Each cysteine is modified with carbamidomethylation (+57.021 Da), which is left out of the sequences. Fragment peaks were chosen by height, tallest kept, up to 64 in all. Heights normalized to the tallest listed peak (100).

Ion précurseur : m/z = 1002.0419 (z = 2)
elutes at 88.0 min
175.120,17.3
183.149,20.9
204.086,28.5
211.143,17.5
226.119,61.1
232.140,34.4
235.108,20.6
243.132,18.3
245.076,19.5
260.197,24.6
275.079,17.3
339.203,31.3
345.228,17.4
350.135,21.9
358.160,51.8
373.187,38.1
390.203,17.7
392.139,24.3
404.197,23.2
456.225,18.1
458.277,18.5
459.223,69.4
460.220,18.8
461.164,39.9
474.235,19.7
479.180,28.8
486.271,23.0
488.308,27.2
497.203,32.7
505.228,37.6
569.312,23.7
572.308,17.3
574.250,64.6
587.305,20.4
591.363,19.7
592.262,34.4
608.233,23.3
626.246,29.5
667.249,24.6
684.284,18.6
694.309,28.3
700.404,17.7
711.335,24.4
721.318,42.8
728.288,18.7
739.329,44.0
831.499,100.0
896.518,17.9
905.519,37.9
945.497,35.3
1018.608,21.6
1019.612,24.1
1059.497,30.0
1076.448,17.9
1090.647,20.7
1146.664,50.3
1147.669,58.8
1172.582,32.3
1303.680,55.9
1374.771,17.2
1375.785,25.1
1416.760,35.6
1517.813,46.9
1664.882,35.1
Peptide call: LPQFTIDS(fo)EIPFVDILK, probability 0.85
Modifications: formylation on S8 | Calculated monoisotopic mass: 2002.0663 Da | Intensity explained: 39% | Cleavages seen: 10 of 16 | From protein: Serpin domain-containing protein (PSYICH_LOCUS8965, A0A9P0GFL0) | Location: 286-302 | Order not shown by the fragments: D7-E9, P11-V13, D14-I15, L16-K17
Ions assigned: [(183.149, "a2"), (211.143, "b2"), (260.197, "y2"), (339.203, "b3"), (358.160, "int(S(fo)EI)"), (373.187, "int(PQF)"), (458.277, "a4"), (459.223, "int(PFVD)"), (474.235, "int(PQFT)"), (486.271, "b4"), (488.308, "y4"), (569.312, "b5-H2O"), (572.308, "int(PFVDI)"), (700.404, "b6"), (831.499, "y7"), (945.497, "y16++"), (1059.497, "b9"), (1172.582, "b10"), (1303.680, "y11"), (1416.760, "y12"), (1517.813, "y13"), (1664.882, "y14")]

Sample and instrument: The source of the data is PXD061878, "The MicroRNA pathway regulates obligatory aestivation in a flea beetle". The sample comes from Psylliodes chrysocephalus. Conditions of this sample: material: whole body, adult females (pool of 4). Digestion: trypsin. Peptides were fragmented with HCD and the spectra were recorded on Q Exactive.